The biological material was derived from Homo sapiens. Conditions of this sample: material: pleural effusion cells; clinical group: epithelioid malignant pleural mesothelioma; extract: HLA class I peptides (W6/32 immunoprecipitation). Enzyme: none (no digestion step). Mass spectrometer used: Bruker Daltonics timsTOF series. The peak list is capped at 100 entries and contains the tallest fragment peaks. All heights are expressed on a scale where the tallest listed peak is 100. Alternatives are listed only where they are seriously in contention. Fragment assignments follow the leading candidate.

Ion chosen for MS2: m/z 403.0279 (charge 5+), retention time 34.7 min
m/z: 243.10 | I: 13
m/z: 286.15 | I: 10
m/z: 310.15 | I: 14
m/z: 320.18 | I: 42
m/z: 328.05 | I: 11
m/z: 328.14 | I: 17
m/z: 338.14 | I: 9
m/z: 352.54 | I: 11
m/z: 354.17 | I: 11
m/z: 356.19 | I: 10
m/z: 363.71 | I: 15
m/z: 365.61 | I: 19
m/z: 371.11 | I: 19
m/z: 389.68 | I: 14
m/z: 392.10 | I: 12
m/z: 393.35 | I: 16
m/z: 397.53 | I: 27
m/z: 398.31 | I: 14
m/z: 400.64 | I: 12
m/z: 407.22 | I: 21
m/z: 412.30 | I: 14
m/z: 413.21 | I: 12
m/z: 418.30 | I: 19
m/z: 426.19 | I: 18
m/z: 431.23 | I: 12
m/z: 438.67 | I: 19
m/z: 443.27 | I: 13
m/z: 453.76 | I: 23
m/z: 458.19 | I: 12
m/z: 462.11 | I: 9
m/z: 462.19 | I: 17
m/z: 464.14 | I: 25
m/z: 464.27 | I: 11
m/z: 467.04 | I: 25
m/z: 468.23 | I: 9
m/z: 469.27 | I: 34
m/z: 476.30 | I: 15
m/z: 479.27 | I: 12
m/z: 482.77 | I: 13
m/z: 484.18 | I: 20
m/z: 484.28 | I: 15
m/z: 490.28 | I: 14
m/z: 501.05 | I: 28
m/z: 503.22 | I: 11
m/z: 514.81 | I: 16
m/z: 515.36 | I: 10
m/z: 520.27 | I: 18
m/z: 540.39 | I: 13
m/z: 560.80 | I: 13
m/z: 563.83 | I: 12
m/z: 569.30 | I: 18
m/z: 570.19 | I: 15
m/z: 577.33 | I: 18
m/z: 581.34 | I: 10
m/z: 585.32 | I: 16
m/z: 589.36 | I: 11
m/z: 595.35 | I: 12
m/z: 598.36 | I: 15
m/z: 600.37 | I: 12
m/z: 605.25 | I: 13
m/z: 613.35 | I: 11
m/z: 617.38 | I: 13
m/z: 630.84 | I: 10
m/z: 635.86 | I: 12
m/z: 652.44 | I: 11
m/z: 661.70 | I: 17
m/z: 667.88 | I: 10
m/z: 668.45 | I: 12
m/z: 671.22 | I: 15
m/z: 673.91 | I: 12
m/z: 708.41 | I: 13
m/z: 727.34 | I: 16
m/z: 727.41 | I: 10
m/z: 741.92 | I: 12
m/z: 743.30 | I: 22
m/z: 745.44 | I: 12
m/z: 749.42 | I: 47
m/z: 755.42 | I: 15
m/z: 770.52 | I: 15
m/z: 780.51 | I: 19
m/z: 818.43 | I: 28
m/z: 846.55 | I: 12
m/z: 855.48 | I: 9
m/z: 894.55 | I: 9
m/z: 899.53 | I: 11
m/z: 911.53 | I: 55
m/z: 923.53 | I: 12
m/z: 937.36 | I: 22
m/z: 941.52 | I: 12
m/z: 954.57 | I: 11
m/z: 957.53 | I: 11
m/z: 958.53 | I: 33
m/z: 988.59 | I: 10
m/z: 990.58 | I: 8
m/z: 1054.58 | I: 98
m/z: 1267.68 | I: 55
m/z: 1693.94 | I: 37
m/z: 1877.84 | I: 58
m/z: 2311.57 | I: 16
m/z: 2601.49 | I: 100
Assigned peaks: 1054.58 b9, 1267.68 b11, 469.27 y4, 577.33 b10 2+, 328.14 b3-H2O, 585.32 y10 2+, 363.71 b6-NH3 2+, 243.10 y2, 479.27 b8 2+, 957.53 b8, 727.41 y6-NH3, 356.19 y3
Best candidate: HAHKLRVDPVNFKLLSH
Estimated confidence: 99%
Molecular formula: C92H147N29O22
Mass error: -12.1 ppm
Explained intensity: 17%
Cleavages seen: 8 of 16
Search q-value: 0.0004
Precursor neutral mass: 2010.103 Da
Stretches of unproven order: H1-V7, F12-K13, S16-H17